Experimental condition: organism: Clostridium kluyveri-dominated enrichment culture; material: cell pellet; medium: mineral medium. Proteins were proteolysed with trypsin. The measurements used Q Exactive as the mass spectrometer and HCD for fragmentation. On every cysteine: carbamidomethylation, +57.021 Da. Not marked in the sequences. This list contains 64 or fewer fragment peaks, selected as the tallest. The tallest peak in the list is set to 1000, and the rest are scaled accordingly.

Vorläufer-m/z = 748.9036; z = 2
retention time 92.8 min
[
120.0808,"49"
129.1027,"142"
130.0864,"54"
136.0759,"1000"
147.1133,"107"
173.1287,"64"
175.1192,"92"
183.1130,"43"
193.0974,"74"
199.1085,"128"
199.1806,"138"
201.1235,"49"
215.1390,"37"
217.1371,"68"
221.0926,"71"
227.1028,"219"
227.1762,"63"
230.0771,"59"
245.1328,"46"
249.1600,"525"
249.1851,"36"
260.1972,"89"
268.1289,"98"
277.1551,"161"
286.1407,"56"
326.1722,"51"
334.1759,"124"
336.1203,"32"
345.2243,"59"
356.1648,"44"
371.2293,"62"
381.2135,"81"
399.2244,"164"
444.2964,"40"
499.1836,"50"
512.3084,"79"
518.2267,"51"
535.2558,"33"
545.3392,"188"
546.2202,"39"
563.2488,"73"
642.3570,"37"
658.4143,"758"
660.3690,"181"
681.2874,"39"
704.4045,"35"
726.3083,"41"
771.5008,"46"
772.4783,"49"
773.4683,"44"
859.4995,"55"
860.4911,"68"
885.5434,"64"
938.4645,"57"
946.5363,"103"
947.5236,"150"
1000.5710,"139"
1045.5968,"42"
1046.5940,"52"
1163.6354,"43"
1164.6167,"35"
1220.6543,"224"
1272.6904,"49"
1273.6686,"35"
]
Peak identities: 136.08 = Imm-Y, 658.41 = y6, 249.16 = a2, 1220.65 = y11, 399.22 = int IPST, 277.16 = b2, 129.10 = y1-H2O, 1000.57 = y9, 199.18 = int II-CO, 334.18 = b3, 147.11 = y1, 268.13 = int PST-H2O, 260.20 = y2, 512.31 = int PSTII, 193.10 = int YG-CO, 221.09 = int YG, 885.54 = y8, 227.18 = int II, 230.08 = int DN, 286.14 = int PST, 130.09 = y1-NH3, 499.18 = int YGYD, 771.50 = y7, 1163.64 = y10, 726.31 = b6, 215.14 = int TI, 336.12 = int GYD
Peptide candidates:
* IYGYDNIPSTIIK (confident)
Modified residues: none | Chemical formula: C70H109N15O21 | Calculated monoisotopic mass: 1495.7922 Da | Mass error: +0.3 ppm | Backbone bonds with an ion: 8 of 12 | Precursor neutral mass: 1495.793 Da